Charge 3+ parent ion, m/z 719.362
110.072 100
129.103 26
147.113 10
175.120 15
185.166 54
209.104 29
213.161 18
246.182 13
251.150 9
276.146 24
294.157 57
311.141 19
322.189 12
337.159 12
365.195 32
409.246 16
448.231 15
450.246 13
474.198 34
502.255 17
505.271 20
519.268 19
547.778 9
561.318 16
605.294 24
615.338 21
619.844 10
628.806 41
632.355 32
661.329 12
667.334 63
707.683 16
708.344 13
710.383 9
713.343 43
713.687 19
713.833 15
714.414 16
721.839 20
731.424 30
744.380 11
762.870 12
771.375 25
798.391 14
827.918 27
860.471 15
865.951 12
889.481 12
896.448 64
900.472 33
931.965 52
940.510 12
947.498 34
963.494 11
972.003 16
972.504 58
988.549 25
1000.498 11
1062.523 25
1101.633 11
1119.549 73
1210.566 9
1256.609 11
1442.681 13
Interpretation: GVHAHIVGEHGDSEVALWSR
Confidence: confident
Alternative assignments: n/a
Modified residues: none; Molecular formula: C94H142N30O29; Theoretical neutral mass: 2155.0559 Da; Intensity explained: 75%; Protein match: L-lactate dehydrogenase (ldh, P62051); Taxon: Nitratidesulfovibrio vulgaris; Precursor neutral mass: 2155.064 Da; Order not shown by the fragments: G1-V2, G8-E9, W18-S19
Peak assignments:
y1	175.120
y3	448.231
y4	561.318
y5	632.355
y6	731.424
y7	860.471
y8	947.498
y9	1062.523
y10	1119.549
y11	1256.609
y11^2+	628.806
y13	1442.681
y13^2+	721.839
y14^2+	771.375
y15^2+	827.918
y16^2+	896.448
y17^2+	931.965
y18^2+	1000.498
y18^3+	667.334
b3	294.157
b4	365.195
b5	502.255
b6	615.338
b7	714.414
b9	900.472
b10^2+	519.268
b11^2+	547.778
b12^2+	605.294
b14^2+	713.343
b15^2+	762.870
b16^2+	798.391
b3-18	276.146
a2	129.103
precursor-17^3+	713.687
internal-IV-28	185.166
internal-HA	209.104
internal-IV	213.161
internal-HI	251.150
internal-AHI	322.189
immonium H	110.072

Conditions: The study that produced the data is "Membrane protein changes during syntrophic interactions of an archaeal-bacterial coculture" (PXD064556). Organisms in this study: Nitratidesulfovibrio vulgaris str. Hildenborough and Methanococcus maripaludis S2. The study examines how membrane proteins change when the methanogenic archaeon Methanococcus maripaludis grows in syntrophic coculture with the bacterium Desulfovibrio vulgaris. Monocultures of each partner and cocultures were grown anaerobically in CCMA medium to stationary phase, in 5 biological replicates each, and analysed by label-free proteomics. Sample conditions: material: whole cells; medium: CCMA medium, anaerobic, 37 °C; time: stationary phase. Peptides were produced with trypsin as the protease. Acquired on Orbitrap Exploris 480 with HCD.